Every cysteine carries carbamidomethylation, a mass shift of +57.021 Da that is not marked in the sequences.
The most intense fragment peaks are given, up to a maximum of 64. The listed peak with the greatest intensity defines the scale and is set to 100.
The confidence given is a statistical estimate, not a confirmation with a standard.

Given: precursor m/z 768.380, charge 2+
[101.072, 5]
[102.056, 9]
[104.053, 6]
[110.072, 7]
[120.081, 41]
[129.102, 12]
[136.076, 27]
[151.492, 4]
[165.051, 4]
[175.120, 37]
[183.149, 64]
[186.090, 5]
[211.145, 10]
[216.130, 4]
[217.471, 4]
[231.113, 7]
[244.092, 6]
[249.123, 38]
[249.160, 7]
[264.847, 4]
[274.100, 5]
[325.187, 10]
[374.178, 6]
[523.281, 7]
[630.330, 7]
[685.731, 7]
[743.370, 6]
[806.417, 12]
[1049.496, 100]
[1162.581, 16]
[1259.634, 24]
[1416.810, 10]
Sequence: EFPINENFQIER
Est. probability: 90%
Other candidates: n/a
PTMs: none
Formula: C69H102N18O22
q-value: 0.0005
From protein: Sporulation and cell division repeat protein (FUT82_16895, A0A0B7GXV9)
Residues: 253-264
Ion assignments:
y8 1049.496
internal-PI-CO 183.149
immonium F 120.081
a2 249.123
y1 175.120
y10 1259.634
y9 1162.581
y6 806.417
internal-PIN 325.187
internal-PI 211.145
a1 102.056
y10++ 630.330
internal-NE 244.092
b3 374.178
immonium Q 101.072

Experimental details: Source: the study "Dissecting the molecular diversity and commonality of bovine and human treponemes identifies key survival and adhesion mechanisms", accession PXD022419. Experimental condition: material: cell pellet. Proteins were digested with trypsin. MS used: Q Exactive.